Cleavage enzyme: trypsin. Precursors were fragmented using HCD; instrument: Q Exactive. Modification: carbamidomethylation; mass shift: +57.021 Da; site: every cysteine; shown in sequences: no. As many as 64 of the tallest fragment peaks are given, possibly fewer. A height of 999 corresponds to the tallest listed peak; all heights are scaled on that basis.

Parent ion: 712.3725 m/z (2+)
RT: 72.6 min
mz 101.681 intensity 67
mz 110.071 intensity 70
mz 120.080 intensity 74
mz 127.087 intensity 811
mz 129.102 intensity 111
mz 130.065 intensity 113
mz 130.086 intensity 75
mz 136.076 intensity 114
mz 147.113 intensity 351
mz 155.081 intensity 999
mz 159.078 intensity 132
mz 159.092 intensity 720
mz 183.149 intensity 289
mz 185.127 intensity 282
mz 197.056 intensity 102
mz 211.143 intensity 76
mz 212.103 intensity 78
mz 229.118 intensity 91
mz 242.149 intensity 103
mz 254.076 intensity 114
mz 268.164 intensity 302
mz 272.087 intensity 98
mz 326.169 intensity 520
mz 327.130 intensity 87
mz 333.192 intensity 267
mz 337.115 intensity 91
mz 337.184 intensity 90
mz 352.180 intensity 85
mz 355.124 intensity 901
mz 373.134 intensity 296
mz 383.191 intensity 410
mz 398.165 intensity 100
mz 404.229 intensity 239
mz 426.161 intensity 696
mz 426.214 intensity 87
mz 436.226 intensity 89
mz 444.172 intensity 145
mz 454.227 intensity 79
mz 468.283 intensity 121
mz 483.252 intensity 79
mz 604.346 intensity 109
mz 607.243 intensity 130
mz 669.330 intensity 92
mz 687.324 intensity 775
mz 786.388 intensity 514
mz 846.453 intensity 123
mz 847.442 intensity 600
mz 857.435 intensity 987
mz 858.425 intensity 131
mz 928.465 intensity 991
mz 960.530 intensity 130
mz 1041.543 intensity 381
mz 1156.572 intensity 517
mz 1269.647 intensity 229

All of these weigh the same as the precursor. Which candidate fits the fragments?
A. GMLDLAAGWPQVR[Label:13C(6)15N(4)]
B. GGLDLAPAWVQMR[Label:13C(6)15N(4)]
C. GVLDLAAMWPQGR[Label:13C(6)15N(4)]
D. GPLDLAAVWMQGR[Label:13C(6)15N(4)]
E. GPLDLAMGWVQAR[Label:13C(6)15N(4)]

D. For the b and y ions, the match counts are 1 for A, 1 for B, 2 for C, 12 for D and 9 for E.

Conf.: 0.99
Peak assignments: 155.08 (b2) | 928.47 (y8) | 857.44 (y7) | 127.09 (a2) | 687.32 (y5) | 159.09 (immonium W) | 326.17 (int(PLD)) | 1156.57 (y10) | 786.39 (y6) | 383.19 (b4) | 1041.54 (y9) | 268.16 (b3) | 183.15 (int(PL-CO)) | 185.13 (y1) | 1269.65 (y11) | 242.15 (y2) | 229.12 (int(LD)) | 211.14 (int(PL))